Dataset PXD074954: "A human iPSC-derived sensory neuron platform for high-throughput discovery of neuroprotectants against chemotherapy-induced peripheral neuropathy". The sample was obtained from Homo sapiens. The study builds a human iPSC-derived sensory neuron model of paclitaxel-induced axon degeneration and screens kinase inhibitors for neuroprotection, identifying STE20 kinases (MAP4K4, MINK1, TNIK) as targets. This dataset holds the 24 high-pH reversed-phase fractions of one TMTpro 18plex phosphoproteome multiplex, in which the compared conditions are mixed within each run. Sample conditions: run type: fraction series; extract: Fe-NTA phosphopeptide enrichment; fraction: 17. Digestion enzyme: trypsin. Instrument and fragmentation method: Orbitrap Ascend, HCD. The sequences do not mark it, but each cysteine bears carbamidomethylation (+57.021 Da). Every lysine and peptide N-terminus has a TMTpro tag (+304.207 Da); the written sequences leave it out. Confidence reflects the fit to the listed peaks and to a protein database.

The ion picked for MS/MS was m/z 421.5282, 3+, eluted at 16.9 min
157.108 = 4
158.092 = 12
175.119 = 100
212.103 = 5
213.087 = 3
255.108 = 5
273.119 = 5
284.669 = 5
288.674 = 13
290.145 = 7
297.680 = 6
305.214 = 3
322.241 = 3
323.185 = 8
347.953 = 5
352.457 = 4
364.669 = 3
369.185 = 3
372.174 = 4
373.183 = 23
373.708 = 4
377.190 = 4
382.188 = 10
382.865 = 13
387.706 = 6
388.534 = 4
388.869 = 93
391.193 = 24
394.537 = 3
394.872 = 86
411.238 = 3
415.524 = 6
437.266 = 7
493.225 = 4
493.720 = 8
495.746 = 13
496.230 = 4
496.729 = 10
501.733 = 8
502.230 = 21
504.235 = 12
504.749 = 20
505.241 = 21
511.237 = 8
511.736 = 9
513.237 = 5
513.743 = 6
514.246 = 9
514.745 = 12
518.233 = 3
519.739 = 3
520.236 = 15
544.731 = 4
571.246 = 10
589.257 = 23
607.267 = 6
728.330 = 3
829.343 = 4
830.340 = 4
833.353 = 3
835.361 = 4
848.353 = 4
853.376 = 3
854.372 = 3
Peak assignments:
y1 +R 175.119
y2 +D 290.145
y3 +T 391.193
y4 +E 520.236
b2++ +DR 288.674
b3++ +S[Phospho] 372.174
b6++ +ETD 544.731
y1-H2O 157.108
y1-NH3 158.092
y2-NH3 273.119
y3-H2O 373.183
y4-H2O 502.230
y5-H3PO4 589.257
b3-H3PO4++ 323.185
b4-H2O 854.372
b4-H3PO4++ 387.706
b6-H3PO4++ 495.746
prec-H3PO4+++ 388.869
prec-H2O+++ 415.524
whole tag 305.214
Proposed peptide: DRS[Phospho]ETDR
P(correct): 99%
Alternatives: n/a
Error: +0.3 ppm
Intensity explained: 52%